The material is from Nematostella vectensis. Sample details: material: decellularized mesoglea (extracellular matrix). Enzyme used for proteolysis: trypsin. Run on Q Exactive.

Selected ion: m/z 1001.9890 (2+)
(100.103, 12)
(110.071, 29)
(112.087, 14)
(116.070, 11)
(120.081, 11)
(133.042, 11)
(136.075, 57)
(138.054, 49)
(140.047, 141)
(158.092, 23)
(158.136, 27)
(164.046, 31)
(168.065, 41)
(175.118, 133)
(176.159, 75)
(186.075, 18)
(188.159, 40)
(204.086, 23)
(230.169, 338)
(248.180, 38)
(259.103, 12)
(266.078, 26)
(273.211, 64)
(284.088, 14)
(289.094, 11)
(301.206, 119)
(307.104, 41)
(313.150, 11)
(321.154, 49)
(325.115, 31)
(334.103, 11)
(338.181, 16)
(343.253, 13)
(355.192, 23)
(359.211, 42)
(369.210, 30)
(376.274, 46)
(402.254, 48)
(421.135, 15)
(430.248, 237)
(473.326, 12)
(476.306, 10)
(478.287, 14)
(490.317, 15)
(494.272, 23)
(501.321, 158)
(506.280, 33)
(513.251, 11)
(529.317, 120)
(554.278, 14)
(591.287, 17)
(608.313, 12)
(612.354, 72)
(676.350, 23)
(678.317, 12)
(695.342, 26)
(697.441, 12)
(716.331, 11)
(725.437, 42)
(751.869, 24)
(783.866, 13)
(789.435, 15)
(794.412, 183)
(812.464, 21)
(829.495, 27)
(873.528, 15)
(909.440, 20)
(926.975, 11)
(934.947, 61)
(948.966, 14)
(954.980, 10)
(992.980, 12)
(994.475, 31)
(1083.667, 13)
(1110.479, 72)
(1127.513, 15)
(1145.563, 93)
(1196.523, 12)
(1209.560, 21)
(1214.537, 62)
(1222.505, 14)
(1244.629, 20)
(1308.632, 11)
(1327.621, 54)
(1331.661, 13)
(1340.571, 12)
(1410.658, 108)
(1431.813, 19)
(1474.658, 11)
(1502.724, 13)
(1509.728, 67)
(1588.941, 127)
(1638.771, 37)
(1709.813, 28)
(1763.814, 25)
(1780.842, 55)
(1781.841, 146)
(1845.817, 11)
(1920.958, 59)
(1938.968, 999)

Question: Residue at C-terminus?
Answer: Residue: arginine (R).

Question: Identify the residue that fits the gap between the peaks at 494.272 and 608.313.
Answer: It works out to 114.041, which fits asparagine (N) (residue mass 114.043).

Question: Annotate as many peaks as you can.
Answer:
175.118: y1 +R
338.181: y2 +Y
494.272: y4 +GV
608.313: y5 +N
695.342: y6 +S
794.412: y7 +V
909.440: y8 +D
1127.513: y9 +W[+31.9898]
1214.537: y10 +S
1327.621: y11 +L
1474.658: y12 +M[+15.9949]
301.206: b1 +[+229.1629]-A
430.248: b2 +E
529.317: b3 +V
676.350: b4 +M[+15.9949]
789.435: b5 +L
1209.560: b8 +SW[+31.9898]D
1308.632: b9 +V
158.092: y1-NH3
321.154: y2-NH3
591.287: y5-NH3
678.317: y6-NH3
1110.479: y9-NH3
1196.523: y10-H2O
1410.658: y12-CH4SO
1509.728: y13-CH4SO
1638.771: y14-CH4SO
612.354: b4-CH4SO
725.437: b5-CH4SO
812.464: b6-CH4SO
1145.563: b8-CH4SO
1244.629: b9-CH4SO
1331.661: b10-CH4SO
1502.724: b12-CH4SO
273.211: a1
402.254: a2
501.321: a3
992.980: precursor-H2O^2
259.103: internal SNG
421.135: internal SW[+31.9898]D
112.087: imm(R-NH3)
136.075: imm(Y)
230.169: intact tag

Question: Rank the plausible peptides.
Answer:
1) [+229.1629]-AEVM[+15.9949]LSW[+31.9898]DVSNGVYR [90%]